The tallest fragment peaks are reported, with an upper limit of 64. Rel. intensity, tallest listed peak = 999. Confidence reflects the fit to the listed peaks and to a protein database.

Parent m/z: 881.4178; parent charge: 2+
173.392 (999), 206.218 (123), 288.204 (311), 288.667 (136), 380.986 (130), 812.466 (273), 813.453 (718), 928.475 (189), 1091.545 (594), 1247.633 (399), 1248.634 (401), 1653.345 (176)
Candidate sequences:
* EAADQGVYDPAQ(+0.98)LDIR: fair, 80%
Precursor neutral mass: 1760.821 Da
Annotation:
288.204: y_2
813.453: y_7
928.475: y_8
1091.545: y_9
1247.633: y_11
1248.634: y_11+i

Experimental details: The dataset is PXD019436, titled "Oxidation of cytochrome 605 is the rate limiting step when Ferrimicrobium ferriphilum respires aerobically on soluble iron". The sample was prepared from Ferrimicrobium acidiphilum DSM 19497. Sample details: run type: fraction series; strain: DSM 19497; material: cells; fraction: basic reverse phase fraction 04. Protease for the digest: trypsin. Fragmentation by HCD; spectra measured on Orbitrap Fusion.